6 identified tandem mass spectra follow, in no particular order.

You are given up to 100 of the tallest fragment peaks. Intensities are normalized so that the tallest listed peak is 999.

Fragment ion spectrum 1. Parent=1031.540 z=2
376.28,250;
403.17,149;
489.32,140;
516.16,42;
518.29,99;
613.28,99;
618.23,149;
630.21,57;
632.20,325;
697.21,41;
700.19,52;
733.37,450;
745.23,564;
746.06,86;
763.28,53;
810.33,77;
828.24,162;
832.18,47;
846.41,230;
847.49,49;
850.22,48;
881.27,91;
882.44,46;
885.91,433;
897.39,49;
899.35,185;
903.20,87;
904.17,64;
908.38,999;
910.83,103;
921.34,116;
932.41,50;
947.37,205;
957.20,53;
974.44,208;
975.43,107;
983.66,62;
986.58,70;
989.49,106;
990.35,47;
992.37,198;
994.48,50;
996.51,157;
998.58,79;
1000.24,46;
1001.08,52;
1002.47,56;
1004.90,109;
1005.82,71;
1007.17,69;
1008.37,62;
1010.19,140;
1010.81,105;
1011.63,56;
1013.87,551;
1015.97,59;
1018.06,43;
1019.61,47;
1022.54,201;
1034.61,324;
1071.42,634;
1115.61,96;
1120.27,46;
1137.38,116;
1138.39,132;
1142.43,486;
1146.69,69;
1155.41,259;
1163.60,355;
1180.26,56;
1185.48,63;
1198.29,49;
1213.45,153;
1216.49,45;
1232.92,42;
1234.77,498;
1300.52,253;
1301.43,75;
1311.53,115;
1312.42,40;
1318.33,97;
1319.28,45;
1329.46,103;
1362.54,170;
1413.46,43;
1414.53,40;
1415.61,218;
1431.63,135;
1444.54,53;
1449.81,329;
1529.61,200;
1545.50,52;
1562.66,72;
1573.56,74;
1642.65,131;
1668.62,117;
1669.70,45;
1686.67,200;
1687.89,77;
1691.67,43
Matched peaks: 376.28 is y_1; 489.32 is y_2; 618.23 is y_3; 733.37 is y_4; 846.41 is y_5; 947.37 is y_6; 1034.61 is y_7; 1163.60 is y_8; 1234.77 is y_9; 1362.54 is y_10; 1449.81 is y_11; 1562.66 is y_12; 910.83 is y_14^2; 613.28 is b_5; 700.19 is b_6; 828.24 is b_7; 899.35 is b_8; 1115.61 is b_10; 1216.49 is b_11; 1329.46 is b_12; 1444.54 is b_13; 1573.56 is b_14; 1686.67 is b_15; 1146.69 is y_8-NH3; 1431.63 is y_11-H2O; 810.33 is b_7-H2O; 881.27 is b_8-H2O; 1311.53 is b_12-H2O; 1668.62 is b_15-H2O; 1022.54 is prec-H2O^2; 847.49 is y_5 iso1; 1312.42 is b_12-H2O iso1
Proposed peptide: LQEELSQAESTIDELK[TMT6plex], probability 0.99
Formula: C85[13C]4H149N20[15N]O34
Bonds covered: 13 of 15
Residues whose order the peaks leave open: L1-Q2

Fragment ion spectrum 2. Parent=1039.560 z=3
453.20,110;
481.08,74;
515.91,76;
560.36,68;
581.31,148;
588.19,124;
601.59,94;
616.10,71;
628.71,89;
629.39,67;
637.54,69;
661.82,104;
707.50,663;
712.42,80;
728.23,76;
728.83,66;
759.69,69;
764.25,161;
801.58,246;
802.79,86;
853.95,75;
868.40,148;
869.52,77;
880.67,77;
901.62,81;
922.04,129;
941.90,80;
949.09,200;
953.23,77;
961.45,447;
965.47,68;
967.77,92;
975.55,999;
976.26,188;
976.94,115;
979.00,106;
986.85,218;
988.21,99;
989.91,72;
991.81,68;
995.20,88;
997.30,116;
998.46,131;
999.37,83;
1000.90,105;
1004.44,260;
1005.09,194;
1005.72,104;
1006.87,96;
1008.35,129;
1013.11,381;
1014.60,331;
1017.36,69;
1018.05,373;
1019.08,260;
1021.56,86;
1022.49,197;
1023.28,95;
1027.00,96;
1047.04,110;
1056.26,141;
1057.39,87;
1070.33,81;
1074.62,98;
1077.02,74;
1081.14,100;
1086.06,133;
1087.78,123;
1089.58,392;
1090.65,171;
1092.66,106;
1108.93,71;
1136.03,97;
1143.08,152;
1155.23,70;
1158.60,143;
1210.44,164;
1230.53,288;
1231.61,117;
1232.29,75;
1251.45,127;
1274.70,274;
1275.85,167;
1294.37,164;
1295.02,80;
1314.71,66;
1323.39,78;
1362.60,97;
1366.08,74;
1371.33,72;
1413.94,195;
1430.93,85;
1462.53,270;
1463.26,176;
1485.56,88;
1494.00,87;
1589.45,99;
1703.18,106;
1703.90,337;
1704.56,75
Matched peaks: 801.58 is y_5; 1089.58 is y_7; 1413.94 is y_11; 707.50 is y_11^2; 922.04 is y_15^2; 1022.49 is y_17^2; 1074.62 is b_9; 1274.70 is b_11; 1703.90 is b_15; 1014.60 is b_19^2; 1371.33 is b_25^2; 1013.11 is y_17-H2O^2; 728.83 is b_13-H2O^2; 1005.72 is b_19-H2O^2; 961.45 is y_6 or b_8; 1158.60 is b_21^2 or b_10-NH3; 1090.65 is y_7 iso1; 1275.85 is b_11 iso1
Proposed peptide: [TMT6plex]-TSTTNGGILTVSIDNPGAVQC[Carbamidomethyl]PVTQK[TMT6plex], probability 0.90
Formula: C127[13C]8H228N34[15N]2O45S
Bonds covered: 6 of 25
Residues whose order the peaks leave open: T1-L9, T10-V11, S12-N15, P16-V19, Q20-C21, P22-Q25

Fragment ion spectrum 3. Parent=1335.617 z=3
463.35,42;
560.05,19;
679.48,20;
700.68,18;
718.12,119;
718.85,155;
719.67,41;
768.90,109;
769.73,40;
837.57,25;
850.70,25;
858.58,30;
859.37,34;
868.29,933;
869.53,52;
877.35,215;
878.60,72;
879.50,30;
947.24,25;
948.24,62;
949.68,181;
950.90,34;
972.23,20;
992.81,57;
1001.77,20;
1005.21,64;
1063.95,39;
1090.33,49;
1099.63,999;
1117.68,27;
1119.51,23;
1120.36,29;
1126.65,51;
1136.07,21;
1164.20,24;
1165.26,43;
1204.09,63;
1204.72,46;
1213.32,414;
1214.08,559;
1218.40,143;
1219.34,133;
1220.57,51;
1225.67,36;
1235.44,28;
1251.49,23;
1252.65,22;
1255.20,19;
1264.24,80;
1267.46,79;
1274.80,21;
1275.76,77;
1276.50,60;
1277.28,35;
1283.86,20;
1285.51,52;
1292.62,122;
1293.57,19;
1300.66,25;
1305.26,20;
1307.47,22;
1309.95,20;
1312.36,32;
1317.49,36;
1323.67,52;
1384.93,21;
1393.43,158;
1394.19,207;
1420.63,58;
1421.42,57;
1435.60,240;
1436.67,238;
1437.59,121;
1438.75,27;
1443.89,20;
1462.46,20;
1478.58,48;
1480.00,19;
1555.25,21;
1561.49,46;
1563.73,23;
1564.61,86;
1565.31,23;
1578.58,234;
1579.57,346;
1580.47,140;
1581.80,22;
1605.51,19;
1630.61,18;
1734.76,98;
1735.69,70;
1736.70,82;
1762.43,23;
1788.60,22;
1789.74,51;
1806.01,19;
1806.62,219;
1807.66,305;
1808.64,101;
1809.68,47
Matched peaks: 877.35 is y_6; 1251.49 is y_10; 1435.60 is y_12; 718.12 is y_12^2; 768.90 is y_13^2; 1734.76 is y_15; 868.29 is y_15^2; 949.68 is y_16^2; 992.81 is y_17^2; 1213.32 is y_21^2; 1393.43 is y_25^2; 1119.51 is b_8; 1218.40 is b_9; 1578.58 is b_13; 1806.62 is b_15; 1789.74 is b_15-NH3; 1219.34 is b_9 iso1; 1252.65 is y_10 iso1; 1436.67 is y_12 iso1; 1735.69 is y_15 iso1; 1807.66 is b_15 iso1
Proposed peptide: [TMT6plex]-TNDSTEQNVSDGTPMPDSYPTTPSSTDAPTSESK[TMT6plex] as its M+2 isotope, probability 0.95
Formula: C159[13C]8H262N40[15N]2O69S
Bonds covered: 11 of 33
Residues whose order the peaks leave open: T1-N8, S10-T13, P14-M15, P16-D17, P20-T21, P23-S24, S25-A28, P29-K34

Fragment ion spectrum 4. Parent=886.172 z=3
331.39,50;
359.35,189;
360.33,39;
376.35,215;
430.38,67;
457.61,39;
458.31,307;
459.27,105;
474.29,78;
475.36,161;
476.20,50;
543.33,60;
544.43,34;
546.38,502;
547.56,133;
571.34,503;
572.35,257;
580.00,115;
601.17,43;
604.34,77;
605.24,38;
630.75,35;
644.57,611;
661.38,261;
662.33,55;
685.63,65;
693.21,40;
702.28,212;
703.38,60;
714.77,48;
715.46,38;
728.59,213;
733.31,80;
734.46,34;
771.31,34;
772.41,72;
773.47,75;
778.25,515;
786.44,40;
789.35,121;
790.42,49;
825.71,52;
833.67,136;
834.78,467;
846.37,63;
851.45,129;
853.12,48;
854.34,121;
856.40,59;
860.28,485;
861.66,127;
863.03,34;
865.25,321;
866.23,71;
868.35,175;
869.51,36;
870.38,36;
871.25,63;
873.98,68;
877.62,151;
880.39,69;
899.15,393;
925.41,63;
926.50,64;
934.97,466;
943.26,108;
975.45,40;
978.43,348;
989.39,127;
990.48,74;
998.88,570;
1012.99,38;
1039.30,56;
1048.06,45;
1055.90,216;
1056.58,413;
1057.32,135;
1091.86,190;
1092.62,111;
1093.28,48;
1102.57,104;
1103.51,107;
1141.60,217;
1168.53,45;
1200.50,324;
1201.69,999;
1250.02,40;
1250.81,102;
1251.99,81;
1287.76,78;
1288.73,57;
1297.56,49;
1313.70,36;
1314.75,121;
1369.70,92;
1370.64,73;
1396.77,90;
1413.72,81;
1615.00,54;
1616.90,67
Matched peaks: 376.35 is y_1; 475.36 is y_2; 546.38 is y_3; 661.38 is y_4; 789.35 is y_5; 860.28 is y_6; 989.39 is y_7; 1102.57 is y_8; 1201.69 is y_9; 1369.70 is y_11; 685.63 is y_11^2; 978.43 is y_14^2; 474.29 is b_2; 702.28 is b_4; 580.00 is b_6^2; 1287.76 is b_7; 644.57 is b_7^2; 778.25 is b_10^2; 834.78 is b_11^2; 899.15 is b_12^2; 934.97 is b_13^2; 998.88 is b_14^2; 1055.90 is b_15^2; 1091.86 is b_16^2; 458.31 is y_2-NH3; 772.41 is y_5-NH3; 359.35 is b_1 or y_1-NH3; 728.59 is b_9^2 or y_16^3; 1141.60 is b_6-NH3 or b_17^2; 459.27 is y_2-NH3 iso1; 476.20 is y_2 iso1; 547.56 is y_3 iso1; 662.33 is y_4 iso1; 703.38 is b_4 iso1; 790.42 is y_5 iso1; 990.48 is y_7 iso1; 1288.73 is b_7 iso1; 1370.64 is y_11 iso1
Proposed peptide: [TMT6plex]-EDLDK[TMT6plex]VEPAVIEAQN[Deamidated]AVK[TMT6plex], probability 0.98
Formula: C109[13C]12H201N24[15N]3O38
Bonds covered: 13 of 17
Residues whose order the peaks leave open: E1-D2, L3-D4, K5-V6, P8-A9

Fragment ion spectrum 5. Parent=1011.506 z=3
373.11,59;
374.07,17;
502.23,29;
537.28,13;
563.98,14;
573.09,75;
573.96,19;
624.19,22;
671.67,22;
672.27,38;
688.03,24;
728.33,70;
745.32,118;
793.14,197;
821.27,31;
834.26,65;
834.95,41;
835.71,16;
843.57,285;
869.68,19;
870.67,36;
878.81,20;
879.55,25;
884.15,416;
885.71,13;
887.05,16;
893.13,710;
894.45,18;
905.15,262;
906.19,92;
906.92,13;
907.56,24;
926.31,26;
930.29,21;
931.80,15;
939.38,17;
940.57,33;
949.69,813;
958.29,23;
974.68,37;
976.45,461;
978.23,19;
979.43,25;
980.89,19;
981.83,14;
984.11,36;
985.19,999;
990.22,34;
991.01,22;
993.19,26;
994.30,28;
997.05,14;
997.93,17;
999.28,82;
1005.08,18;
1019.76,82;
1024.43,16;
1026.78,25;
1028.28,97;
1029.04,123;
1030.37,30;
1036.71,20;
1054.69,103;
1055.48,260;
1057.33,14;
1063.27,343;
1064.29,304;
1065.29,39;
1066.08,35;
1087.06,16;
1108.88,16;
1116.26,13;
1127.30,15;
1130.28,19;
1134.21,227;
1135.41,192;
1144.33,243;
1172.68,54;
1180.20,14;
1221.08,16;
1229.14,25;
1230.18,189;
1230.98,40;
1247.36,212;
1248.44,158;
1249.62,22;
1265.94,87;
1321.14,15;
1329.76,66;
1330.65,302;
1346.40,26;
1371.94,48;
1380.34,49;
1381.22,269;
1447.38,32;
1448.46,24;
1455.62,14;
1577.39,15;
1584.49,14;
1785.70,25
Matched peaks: 502.23 is y_4; 573.09 is y_5; 688.03 is y_6; 745.32 is y_7; 905.15 is y_8; 976.45 is y_9; 1063.27 is y_10; 1134.21 is y_11; 1247.36 is y_12; 624.19 is y_12^2; 1346.40 is y_13; 1447.38 is y_14; 930.29 is b_6; 671.67 is b_10^2; 793.14 is b_12^2; 843.57 is b_13^2; 893.13 is b_14^2; 949.69 is b_15^2; 985.19 is b_16^2; 1029.04 is b_17^2; 1144.33 is b_19^2; 1172.68 is b_20^2; 1230.18 is b_21^2; 1265.94 is b_22^2; 1330.65 is b_23^2; 958.29 is y_9-H2O; 834.26 is b_13-H2O^2; 999.28 is a_7; 1019.76 is b_17-H2O^2 or b_17-NH3^2; 1055.48 is b_18-NH3^2 or b_18-H2O^2; 573.96 is y_5 iso1; 906.19 is y_8 iso1; 1135.41 is y_11 iso1; 1248.44 is y_12 iso1; 1448.46 is y_14 iso1
Proposed peptide: [TMT6plex]-SRPC[Carbamidomethyl]SLPVSELETVIASAC[Carbamidomethyl]GDAETPR as its M+1 isotope, probability 0.99
Formula: C123[13C]4H212N35[15N]O45S2
Bonds covered: 14 of 25
Residues whose order the peaks leave open: S1-L6, P7-E10, L11-E12, T24-R26

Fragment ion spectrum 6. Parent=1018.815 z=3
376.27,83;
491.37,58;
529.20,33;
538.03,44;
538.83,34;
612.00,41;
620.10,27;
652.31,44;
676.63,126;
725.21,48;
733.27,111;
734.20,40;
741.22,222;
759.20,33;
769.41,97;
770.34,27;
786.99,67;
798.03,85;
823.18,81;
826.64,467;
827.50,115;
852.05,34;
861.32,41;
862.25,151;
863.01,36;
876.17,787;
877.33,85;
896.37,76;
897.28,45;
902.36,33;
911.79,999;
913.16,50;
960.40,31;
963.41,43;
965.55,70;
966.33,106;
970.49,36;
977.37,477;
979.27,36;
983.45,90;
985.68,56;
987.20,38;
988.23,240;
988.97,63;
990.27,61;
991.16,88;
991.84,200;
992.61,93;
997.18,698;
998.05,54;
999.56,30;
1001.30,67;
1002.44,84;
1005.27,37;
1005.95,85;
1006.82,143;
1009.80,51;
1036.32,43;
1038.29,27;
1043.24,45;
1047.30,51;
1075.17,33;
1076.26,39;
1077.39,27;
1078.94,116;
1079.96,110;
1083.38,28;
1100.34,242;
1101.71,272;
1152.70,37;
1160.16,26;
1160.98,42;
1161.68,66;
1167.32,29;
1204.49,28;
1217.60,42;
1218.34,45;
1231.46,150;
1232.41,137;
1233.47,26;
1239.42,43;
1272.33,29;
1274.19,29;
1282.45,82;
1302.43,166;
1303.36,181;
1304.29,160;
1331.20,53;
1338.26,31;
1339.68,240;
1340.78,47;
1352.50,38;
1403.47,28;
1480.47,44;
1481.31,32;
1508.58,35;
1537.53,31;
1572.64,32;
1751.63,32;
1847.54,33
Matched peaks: 376.27 is y_1; 491.37 is y_2; 733.27 is y_4; 896.37 is y_5; 1043.24 is y_6; 1100.34 is y_7; 1231.46 is y_8; 1302.43 is y_9; 1572.64 is y_13; 786.99 is y_13^2; 823.18 is b_5; 960.40 is b_6; 676.63 is b_9^2; 1480.47 is b_10; 741.22 is b_10^2; 1537.53 is b_11; 769.41 is b_11^2; 798.03 is b_12^2; 826.64 is b_13^2; 876.17 is b_14^2; 911.79 is b_15^2; 977.37 is b_16^2; 1005.95 is b_17^2; 1078.94 is b_18^2; 1217.60 is b_20^2; 1083.38 is y_7-NH3; 1204.49 is b_8-H2O; 734.20 is y_4 iso1; 897.28 is y_5 iso1; 1232.41 is y_8 iso1; 1481.31 is b_10 iso1
Proposed peptide: [TMT6plex]-VTYMVHDFEEGGGVAMGM[Oxidation]YNQDK[TMT6plex] as its M+2 isotope, probability 0.98
Formula: C127[13C]8H204N30[15N]2O42S3
Bonds covered: 16 of 22
Residues whose order the peaks leave open: V1-V5, D7-E9

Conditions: Species: Mus musculus. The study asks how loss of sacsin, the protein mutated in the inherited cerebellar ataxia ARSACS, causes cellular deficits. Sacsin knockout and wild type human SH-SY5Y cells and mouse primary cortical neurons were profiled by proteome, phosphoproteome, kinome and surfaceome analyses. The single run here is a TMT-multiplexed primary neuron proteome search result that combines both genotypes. The sample was digested using trypsin. Ions fragmented via CID. Fragments were measured at unit resolution, so match them within 0.5 m/z.